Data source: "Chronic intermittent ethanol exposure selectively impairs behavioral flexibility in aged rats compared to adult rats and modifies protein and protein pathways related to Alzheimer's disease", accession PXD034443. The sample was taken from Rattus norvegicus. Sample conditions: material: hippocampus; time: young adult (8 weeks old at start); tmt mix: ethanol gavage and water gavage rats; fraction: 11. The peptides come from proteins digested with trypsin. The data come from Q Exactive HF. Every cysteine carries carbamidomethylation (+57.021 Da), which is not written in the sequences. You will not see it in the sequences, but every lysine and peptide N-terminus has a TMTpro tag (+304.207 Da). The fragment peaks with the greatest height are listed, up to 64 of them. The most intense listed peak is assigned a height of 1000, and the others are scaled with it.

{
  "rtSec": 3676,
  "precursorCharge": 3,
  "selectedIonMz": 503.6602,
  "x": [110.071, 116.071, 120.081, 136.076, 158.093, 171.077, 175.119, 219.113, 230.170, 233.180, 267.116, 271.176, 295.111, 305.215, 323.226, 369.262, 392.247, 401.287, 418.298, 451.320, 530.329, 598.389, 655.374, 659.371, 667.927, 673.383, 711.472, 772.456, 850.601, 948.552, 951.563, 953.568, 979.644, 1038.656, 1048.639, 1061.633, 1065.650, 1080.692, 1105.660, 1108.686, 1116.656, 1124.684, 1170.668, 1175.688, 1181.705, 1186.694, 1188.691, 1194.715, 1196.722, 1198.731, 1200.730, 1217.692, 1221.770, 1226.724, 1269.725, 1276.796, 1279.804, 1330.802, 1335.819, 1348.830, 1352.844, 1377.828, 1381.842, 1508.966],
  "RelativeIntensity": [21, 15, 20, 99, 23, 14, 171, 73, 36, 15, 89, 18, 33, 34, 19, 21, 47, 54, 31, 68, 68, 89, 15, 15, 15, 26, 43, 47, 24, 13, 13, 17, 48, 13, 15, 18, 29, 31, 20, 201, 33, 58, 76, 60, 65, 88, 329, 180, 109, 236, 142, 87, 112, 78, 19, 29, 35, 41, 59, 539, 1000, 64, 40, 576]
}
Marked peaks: 175.119 y1 +R, 401.287 y3 +LI, 530.329 y4 +E, 659.371 y5 +E, 772.456 y6 +L, 369.262 b1++ +K, 850.601 b2 +L, 979.644 b3 +E, 1108.686 b4 +E, 1221.770 b5 +L, 667.927 b6++ +I, 158.093 y1-NH3, 271.176 y2-NH3, 1080.692 a4, 1508.966 p, 305.215 intact tag
Proposed sequence: KLEELIR [weak]; KLEEIIR [very weak]
These differ only by I and L, which have the same mass.
Neutral mass: 1507.959 Da